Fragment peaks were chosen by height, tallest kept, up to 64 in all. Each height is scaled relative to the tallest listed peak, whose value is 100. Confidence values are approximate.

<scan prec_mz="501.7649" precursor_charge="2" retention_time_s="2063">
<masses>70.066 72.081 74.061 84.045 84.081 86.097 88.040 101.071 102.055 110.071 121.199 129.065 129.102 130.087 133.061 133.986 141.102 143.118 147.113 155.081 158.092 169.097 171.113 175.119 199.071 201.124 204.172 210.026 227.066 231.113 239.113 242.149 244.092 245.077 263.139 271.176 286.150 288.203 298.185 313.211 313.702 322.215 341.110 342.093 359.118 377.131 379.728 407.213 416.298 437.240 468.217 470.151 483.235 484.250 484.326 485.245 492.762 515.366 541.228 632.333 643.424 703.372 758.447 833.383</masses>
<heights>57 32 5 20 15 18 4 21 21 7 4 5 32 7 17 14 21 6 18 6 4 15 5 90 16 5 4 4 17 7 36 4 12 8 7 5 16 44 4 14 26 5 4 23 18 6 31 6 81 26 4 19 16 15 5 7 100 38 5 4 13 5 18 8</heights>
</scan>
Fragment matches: 175.119 y1 +R; 288.203 y2 +I; 416.298 y3 +K; 515.366 y4 +V; 643.424 y5 +Q; 322.215 y5^2; 758.447 y6 +D; 379.728 y6^2; 437.240 y7^2 +D; 245.077 b2 +ED; 158.092 y1-NH3; 271.176 y2-NH3; 313.702 y5-NH3^2; 227.066 b2-H2O; 342.093 b3-H2O; 470.151 b4-H2O; 102.055 a1; 492.762 precursor-H2O^2; 244.092 internal DQ; 359.118 internal DDQ; 72.081 immonium V; 84.045 immonium E-H2O; 84.081 immonium K-NH3; 86.097 immonium L/I; 88.040 immonium D; 101.071 immonium Q
Sequence: EDDQVKIR (0.99)
PTMs: none
Formula: C41H71N13O16
Mass error: +1.1 ppm
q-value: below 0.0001
Protein match: Pyochelin synthetase PchF (pchF, Q9HWG4)
Organism: Pseudomonas aeruginosa
Precursor neutral mass: 1001.515 Da

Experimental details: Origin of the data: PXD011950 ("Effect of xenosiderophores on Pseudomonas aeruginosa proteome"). The sample derives from Pseudomonas aeruginosa PAO1. Protease used: trypsin. Instrument for these spectra: Q Exactive.